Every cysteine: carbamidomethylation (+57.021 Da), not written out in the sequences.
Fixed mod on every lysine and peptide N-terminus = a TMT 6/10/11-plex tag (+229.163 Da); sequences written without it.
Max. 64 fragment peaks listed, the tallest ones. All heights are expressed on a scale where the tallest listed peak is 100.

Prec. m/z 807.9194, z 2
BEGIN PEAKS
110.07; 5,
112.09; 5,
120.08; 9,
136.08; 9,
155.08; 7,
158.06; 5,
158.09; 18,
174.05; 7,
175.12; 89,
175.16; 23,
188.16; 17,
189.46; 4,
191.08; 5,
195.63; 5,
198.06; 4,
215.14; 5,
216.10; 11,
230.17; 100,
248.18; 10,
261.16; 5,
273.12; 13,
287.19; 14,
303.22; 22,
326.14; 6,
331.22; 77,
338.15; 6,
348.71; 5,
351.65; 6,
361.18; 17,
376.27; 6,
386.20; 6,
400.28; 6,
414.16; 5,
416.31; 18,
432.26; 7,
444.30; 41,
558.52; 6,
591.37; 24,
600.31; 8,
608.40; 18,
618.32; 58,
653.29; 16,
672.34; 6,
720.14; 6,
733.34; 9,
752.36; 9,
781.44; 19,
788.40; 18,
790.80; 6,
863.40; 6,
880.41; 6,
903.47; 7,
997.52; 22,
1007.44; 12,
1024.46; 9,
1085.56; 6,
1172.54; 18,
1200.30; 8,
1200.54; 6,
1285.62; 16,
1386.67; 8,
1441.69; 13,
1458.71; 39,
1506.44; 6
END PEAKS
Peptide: TIFW[Trp->Kynurenin]TDSQLDR, good
Calculated mass: 1613.8252 Da; Error: -0.6 ppm; Matched intensity: 59%; Bond coverage: 7 of 10; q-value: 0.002; Protein: Nidogen-1 (Nid1, P10493); Protein positions: 1032-1042; Organism: Mus musculus; Precursor neutral mass: 1613.824 Da
Annotated peaks: whole tag at 230.17, y(1)+ at 175.12, b(1)+ at 331.22, y(5)+ at 618.32, b(2)+ at 444.30, b(3)+ at 591.37, a(1)+ at 303.22, b(6)+ at 997.52, b(4)+ at 781.44, y(1)-NH3+ at 158.09, a(2)+ at 416.31, y(2)-NH3+ at 273.12, y(8)-NH3+ at 1007.44, internal-SQ at 216.10, y(8)+ at 1024.46, immonium F at 120.08, y(6)+ at 733.34, y(5)-H2O+ at 600.31, internal-FW[Trp->Kynurenin] at 338.15, y(3)-NH3+ at 386.20, internal-IF at 261.16, immonium R-NH3 at 112.09

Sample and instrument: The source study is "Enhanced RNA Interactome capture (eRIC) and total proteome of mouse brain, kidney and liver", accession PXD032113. Organism(s): Mus musculus. The sample: strain: C57BL/6J; genotype: wild type. Digestion was done with trypsin. The instrument in this experiment was Orbitrap Fusion Lumos.